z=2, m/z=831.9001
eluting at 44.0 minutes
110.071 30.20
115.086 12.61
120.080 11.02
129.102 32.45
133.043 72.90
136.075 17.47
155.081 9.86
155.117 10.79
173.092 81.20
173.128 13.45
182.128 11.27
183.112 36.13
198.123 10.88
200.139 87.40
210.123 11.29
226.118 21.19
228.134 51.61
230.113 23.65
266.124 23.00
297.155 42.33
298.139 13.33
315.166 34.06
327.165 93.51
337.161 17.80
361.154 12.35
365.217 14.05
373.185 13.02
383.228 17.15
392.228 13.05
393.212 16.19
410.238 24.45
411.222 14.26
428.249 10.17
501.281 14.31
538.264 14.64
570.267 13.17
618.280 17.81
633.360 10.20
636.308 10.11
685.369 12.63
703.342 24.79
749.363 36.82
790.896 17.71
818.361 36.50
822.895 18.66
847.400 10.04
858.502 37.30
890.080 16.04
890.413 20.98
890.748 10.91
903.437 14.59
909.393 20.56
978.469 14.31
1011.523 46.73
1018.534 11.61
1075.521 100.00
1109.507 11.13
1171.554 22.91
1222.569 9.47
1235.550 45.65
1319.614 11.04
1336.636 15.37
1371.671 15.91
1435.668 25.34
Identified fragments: [(173.092, "y2"), (230.113, "y3"), (327.165, "y4"), (703.342, "y7"), (978.469, "y9"), (1075.521, "y10"), (538.264, "y10^2"), (1235.550, "y11"), (618.280, "y11^2"), (1435.668, "y13"), (228.134, "b2"), (315.166, "b3"), (428.249, "b4"), (1336.636, "b11"), (155.081, "y2-H2O"), (1011.523, "y10-CH4SO"), (1171.554, "y11-CH4SO"), (1371.671, "y13-CH4SO"), (210.123, "b2-H2O"), (297.155, "b3-H2O"), (298.139, "b3-NH3"), (410.238, "b4-H2O"), (411.222, "b4-NH3"), (570.267, "b5-H2O"), (1319.614, "b11-NH3"), (200.139, "a2"), (822.895, "prec-H2O^2"), (361.154, "internal SIC(+57.02)"), (373.185, "internal PFQ"), (501.281, "internal PFQK"), (749.363, "internal PFQKTM(+15.99)"), (120.080, "imm. F"), (133.043, "imm. C(cam)")]
Suggested sequence: QVSIC(+57.02)PFQKTM(+15.99)PGPG [0.99]
Measured neutral mass: 1661.786 Da
Peptide ends: one end was not made by the enzyme

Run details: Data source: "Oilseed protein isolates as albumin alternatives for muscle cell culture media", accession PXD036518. Sample details: organism: Brassica napus; material: rapeseed protein isolate; extract: alkaline extraction, acid precipitation, soluble at pH 7.2, ultrafiltration 3 kDa. The digesting enzyme was trypsin. Tandem mass spectra were obtained on Orbitrap Exploris 480 by means of HCD fragmentation.